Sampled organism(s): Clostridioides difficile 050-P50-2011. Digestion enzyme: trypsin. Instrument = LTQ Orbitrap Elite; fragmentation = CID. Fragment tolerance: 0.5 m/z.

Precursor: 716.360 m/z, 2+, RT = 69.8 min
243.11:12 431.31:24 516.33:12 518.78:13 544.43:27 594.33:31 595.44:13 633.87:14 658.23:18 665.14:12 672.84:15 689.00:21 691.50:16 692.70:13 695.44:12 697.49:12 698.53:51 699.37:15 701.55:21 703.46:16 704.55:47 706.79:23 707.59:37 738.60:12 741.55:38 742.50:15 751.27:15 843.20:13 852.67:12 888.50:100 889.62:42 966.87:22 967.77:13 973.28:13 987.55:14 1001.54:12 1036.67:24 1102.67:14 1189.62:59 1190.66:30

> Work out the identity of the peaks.
888.50 y7
1189.62 y10
889.62 y7 M+1
741.55 y6
707.59 precursor-18(2+)
594.33 y5
1190.66 y10 M+1
544.43 b5
431.31 y4
691.50 b6
742.50 y6 M+1
1102.67 y9
987.55 y8
595.44 y5 M+1
243.11 b2
516.33 a5
1001.54 b8

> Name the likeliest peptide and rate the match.
LESDVFFYGLNK (confident, 99%)

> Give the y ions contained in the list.
y4, y5, y6, y7, y8, y9 and y10.